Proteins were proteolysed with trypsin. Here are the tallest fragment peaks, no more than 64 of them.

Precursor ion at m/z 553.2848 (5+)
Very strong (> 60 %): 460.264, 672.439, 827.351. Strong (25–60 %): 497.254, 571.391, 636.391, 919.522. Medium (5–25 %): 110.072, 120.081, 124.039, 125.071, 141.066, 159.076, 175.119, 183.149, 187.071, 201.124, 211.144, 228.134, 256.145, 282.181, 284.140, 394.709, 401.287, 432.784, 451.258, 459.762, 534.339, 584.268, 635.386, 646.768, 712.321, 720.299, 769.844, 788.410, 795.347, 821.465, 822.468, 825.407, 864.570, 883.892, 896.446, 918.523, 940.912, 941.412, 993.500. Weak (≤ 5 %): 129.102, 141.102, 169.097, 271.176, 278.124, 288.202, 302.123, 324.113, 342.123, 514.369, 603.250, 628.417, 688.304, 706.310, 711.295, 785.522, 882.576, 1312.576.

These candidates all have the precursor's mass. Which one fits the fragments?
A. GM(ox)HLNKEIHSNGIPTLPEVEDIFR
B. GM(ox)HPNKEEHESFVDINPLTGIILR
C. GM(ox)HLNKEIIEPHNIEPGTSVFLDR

(B)

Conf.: very high, 99%
Annotation: 110.072: imm(H) | 120.081: imm(F) | 141.066: b2-CH4SO | 175.119: y1 | 271.176: y2-NH3 | 278.124: b3-CH4SO | 288.202: y2 | 324.113: b3-H2O | 342.123: b3 | 401.287: y3 | 432.784: y8-H2O^2 | 514.369: y4 | 571.391: y5 | 603.250: b10^2 | 646.768: b11^2 | 672.439: y6 | 711.295: b12-H2O^2 | 720.299: b12^2 | 769.844: b13^2 | 785.522: y7 | 827.351: b14^2 | 864.570: y8-H2O | 882.576: y8 | 883.892: b15^2 | 940.912: b16^2 | 941.412: b16^2 M+1
Probable second peptide in the scan: LPALQMFMR (2+), giving 211.144: b2 | 282.181: b3 | 584.268: y4 | 712.321: y5 | 825.407: y6 | 896.446: y7 | 993.500: y8